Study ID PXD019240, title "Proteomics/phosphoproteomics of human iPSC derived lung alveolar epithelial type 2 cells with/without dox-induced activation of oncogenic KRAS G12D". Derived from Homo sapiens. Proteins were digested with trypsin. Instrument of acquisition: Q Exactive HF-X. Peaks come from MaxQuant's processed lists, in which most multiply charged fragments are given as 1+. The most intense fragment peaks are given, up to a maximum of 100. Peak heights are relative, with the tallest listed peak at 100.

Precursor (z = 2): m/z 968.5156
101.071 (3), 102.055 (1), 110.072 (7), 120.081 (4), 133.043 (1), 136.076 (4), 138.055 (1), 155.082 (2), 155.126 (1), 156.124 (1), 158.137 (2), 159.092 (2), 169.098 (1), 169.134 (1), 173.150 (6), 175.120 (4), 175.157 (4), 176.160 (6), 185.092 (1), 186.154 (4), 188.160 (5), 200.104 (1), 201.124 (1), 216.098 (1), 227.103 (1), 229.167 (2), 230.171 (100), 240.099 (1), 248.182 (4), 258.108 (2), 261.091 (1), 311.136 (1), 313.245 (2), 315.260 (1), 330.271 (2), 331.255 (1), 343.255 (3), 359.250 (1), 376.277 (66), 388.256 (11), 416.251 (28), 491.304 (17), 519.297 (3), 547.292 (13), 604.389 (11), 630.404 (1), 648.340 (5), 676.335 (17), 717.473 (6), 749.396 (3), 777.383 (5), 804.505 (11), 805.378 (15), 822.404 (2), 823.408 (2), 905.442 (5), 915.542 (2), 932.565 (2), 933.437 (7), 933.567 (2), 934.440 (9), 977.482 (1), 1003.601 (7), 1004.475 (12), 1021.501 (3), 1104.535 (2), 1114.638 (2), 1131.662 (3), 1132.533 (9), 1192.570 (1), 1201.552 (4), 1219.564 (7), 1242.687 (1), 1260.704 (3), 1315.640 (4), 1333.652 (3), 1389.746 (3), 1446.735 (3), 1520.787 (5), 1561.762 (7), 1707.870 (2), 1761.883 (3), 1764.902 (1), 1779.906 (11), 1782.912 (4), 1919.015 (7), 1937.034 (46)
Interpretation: (+229.16)-WMEEQAQSLIDK(+229.16) [99%]
Monoisotopic mass: 1935.0177 Da
Intensity explained: 68%
From protein: U1 small nuclear ribonucleoprotein C (SNRPC, P09234)
Residues: 41-52
Neutral mass: 1935.017 Da
Interpreted peaks: 101.071 imm. Q; 102.055 imm. E; 159.092 imm. W; 200.104 internal-QA; 201.124 internal-SL; 216.098 internal-QS; 230.171 intact tag; 240.099 internal-EQ-H2O; 258.108 internal-EQ; 261.091 internal-ME; 359.250 y1-NH3; 376.277 y1; 388.256 a1; 416.251 b1; 491.304 y2; 519.297 a2; 547.292 b2; 604.389 y3; 648.340 a3; 676.335 b3; 717.473 y4; 777.383 a4; 804.505 y5; 805.378 b4; 905.442 a5; 915.542 y6-NH3; 932.565 y6; 933.437 b5; 1003.601 y7; 1004.475 b6; 1104.535 a7; 1114.638 y8-NH3; 1131.662 y8; 1132.533 b7; 1201.552 b8-H2O; 1219.564 b8; 1242.687 y9-H2O; 1260.704 y9; 1389.746 y10; 1520.787 y11